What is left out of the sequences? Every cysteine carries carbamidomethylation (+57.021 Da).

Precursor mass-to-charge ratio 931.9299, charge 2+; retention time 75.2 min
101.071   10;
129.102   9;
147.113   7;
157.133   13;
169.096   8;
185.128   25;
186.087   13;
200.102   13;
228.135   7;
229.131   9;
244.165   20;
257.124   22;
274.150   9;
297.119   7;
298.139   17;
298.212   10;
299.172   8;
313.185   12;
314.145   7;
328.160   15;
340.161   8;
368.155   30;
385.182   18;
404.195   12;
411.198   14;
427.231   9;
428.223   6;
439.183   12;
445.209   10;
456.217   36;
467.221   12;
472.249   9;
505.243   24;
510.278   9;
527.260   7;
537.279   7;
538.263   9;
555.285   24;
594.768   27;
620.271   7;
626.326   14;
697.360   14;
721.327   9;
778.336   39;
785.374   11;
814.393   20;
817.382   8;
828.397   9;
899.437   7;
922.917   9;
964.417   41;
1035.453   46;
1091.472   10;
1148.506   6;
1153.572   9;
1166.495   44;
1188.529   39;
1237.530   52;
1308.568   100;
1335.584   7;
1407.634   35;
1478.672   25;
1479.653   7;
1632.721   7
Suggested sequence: AGGAQAVAAMAWGTDTCPK
How sure: 0.99
Alternative assignments: none found
Chemical formula: C78H123N23O26S2
Monoisotopic mass: 1861.8451 Da
Precursor mass error: +0.1 ppm
Share of listed intensity explained: 69%
Bond coverage: 15 of 18
From protein: histidinol dehydrogenase (Mp_6g08280, A0AAF6BPU0)
Fragment matches:
* 101.071 = a2
* 129.102 = y1-H2O
* 147.113 = y1
* 186.087 = b3
* 200.102 = int AQ
* 229.131 = a4
* 244.165 = y2
* 257.124 = b4
* 299.172 = int QAV
* 313.185 = int AVAA
* 314.145 = int GGAQ
* 328.160 = int GAQA
* 368.155 = b5-NH3
* 385.182 = b5
* 404.195 = y3
* 428.223 = a6
* 456.217 = b6
* 505.243 = y4
* 537.279 = b7-H2O
* 538.263 = b7-NH3
* 555.285 = b7
* 620.271 = y5
* 626.326 = b8
* 697.360 = b9
* 778.336 = y7
* 828.397 = b10
* 899.437 = b11
* 922.917 = precursor-H2O++
* 964.417 = y8
* 1035.453 = y9
* 1166.495 = y10
* 1237.530 = y11
* 1308.568 = y12
* 1407.634 = y13
* 1478.672 = y14

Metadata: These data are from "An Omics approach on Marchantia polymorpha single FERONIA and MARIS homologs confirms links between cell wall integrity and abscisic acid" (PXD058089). The sample derives from Marchantia polymorpha. Sample details: run type: fraction series; material: thallus with rhizoids; pooled conditions: Tak-1, Tak-2, Mpfer-1, Mpmri-1; extract: strong cation exchange fractionation; fraction: SCX fraction 5. Proteolysis: trypsin. Peptides were fragmented with HCD and the spectra were recorded on Q Exactive Plus.